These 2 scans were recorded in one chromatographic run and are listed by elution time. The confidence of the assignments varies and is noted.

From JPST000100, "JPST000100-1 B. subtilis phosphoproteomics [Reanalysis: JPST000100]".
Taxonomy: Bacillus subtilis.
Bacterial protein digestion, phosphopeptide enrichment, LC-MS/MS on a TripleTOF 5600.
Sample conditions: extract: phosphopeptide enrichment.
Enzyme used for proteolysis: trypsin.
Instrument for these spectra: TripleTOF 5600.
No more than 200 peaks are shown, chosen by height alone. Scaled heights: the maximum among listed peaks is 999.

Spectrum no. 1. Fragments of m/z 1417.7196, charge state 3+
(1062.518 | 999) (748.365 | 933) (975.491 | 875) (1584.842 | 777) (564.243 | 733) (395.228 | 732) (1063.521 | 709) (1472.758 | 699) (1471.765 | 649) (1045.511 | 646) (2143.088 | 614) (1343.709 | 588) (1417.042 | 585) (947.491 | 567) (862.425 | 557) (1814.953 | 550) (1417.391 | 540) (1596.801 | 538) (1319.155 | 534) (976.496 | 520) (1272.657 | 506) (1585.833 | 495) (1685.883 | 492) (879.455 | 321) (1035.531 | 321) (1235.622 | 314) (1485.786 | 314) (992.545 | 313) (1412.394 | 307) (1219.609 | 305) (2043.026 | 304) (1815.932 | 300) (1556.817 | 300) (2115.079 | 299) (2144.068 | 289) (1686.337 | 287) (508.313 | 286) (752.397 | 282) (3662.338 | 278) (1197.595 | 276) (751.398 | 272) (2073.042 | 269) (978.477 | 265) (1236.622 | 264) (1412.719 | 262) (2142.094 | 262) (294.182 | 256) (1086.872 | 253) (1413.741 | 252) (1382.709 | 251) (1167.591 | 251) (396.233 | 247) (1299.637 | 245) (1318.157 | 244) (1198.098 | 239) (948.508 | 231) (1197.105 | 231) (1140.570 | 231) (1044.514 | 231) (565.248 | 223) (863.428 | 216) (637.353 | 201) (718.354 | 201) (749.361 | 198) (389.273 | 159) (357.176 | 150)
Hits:
#1 DRYEAIGGISPLAKITEEQAHNLEQHLNEIQDEITFK selected as M+1 45%
#2 DRYEAIGGISPLAKITEEQAHN[+0.9840]LEQHLNEIQDEITFK 30%
#3 DRYEAIGGISPLAKITEEQAHNLEQHLN[+0.9840]EIQDEITFK 10%
Precursor neutral mass: 4250.137 Da (M+1 peak)
Matched peaks (first sequence):
- 294.182: y2
- 357.176: internal-NLE
- 395.228: y3
- 396.233: y3 isotope
- 508.313: y4
- 564.243: b4
- 565.248: b4 isotope
- 637.353: y5
- 748.365: b6
- 752.397: y6
- 862.425: y7-H2O
- 863.428: y7-H2O isotope
- 947.491: a9
- 975.491: b9
- 976.496: b9 isotope
- 1044.514: b10-H2O
- 1045.511: b10-NH3
- 1062.518: b10
- 1063.521: b10 isotope
- 1140.570: b21++
- 1272.657: b12
- 1343.709: b13
- 1382.709: b25++
- 1417.391: precursor+++
- 1471.765: b14
- 1472.758: b14 isotope
- 1596.801: y13-H2O
- 1685.883: b30++
- 1686.337: y29-NH3++
- 1814.953: b17
- 2143.088: b20

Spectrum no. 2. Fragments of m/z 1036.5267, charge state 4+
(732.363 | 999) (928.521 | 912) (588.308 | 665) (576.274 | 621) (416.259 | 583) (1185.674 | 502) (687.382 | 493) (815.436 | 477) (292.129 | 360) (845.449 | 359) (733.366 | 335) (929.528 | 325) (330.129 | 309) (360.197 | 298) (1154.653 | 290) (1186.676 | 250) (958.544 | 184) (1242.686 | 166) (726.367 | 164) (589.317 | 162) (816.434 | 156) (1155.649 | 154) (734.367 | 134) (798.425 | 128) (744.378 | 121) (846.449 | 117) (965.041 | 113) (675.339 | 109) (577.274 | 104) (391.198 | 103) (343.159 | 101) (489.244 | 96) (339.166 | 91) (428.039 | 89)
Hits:
#1 YAVGQFNLNNLEFTQAILQAAEEEKS[+79.9663]PVILGVSEGAGR 45%
#2 YAVGQFNLNNLEFT[+79.9663]QAILQAAEEEKSPVILGVSEGAGR 10%
Precursor neutral mass: 4142.078 Da
Matched peaks (first sequence):
- 330.129: internal-AEE
- 360.197: y4
- 391.198: b4
- 489.244: y5
- 576.274: y6
- 577.274: y6 isotope
- 675.339: y7
- 732.363: y8
- 733.366: y8 isotope
- 734.367: y8 2nd isotope
- 845.449: y9
- 846.449: y9 isotope
- 1154.653: y12
- 1155.649: y12 isotope